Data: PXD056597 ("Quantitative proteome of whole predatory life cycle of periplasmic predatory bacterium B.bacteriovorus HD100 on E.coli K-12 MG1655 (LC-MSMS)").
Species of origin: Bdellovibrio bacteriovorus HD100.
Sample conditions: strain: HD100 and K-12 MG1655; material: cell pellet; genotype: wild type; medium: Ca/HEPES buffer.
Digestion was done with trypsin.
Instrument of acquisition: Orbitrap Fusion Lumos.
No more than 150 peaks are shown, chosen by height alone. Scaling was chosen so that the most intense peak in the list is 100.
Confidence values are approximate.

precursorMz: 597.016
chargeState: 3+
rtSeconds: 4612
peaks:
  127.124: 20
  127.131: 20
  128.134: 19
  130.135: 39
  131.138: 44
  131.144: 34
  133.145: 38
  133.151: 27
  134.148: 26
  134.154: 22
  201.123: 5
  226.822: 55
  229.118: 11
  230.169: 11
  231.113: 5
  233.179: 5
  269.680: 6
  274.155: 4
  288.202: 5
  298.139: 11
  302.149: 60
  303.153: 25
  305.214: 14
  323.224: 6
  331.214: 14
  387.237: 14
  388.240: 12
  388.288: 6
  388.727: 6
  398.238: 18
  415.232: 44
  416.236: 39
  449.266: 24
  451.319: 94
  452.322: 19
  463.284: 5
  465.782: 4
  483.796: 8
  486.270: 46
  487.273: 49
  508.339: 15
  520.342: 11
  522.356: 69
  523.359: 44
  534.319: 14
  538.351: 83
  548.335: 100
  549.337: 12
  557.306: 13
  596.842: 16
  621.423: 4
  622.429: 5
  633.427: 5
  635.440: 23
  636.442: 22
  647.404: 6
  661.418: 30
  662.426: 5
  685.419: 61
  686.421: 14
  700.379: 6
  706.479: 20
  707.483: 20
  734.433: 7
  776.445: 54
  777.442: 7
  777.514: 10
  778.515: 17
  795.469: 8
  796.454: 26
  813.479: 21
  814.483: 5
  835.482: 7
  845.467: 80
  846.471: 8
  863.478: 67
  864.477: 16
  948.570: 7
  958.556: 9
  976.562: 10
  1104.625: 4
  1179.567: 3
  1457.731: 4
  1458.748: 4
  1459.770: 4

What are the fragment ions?
mz,ion
451.319,y1 +K(tmtpro)
538.351,y2 +S
269.680,y2²⁺
685.419,y3 +F
813.479,y4 +Q
449.266,b2 +(tmtpro)-GS
548.335,b3 +V
661.418,b4 +L
776.445,b5 +D
863.478,b6 +S
976.562,b7 +I
1104.625,b8 +Q
795.469,y4-H2O
796.454,y4-NH3
398.238,y4-H2O²⁺
845.467,b6-H2O
958.556,b7-H2O
520.342,a3
633.427,a4
835.482,a6
948.570,a7
201.123,internal-SI
229.118,internal-LD
305.214,whole tag
127.124,reporter ion
127.131,reporter ion
128.134,reporter ion
130.135,reporter ion
131.138,reporter ion
131.144,reporter ion
133.145,reporter ion
133.151,reporter ion
134.148,reporter ion
134.154,reporter ion
452.322,y1 M+1
549.337,b3 M+1
662.426,b4 M+1
686.421,y3 M+1
777.442,b5 M+1
814.483,y4 M+1
846.471,b6-H2O M+1
864.477,b6 M+1

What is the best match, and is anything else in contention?
- (tmtpro)-GSVLDSIQFSK(tmtpro)	99%
Further peaks fit a co-eluting peptide: (tmtpro)-GTAISLVEAHDHLLLGK(tmtpro), charge 4, m/z 596.35; its peaks: b2 463.284, y2 508.339, b3 534.319, y3 621.423, b4 647.404, b5 734.433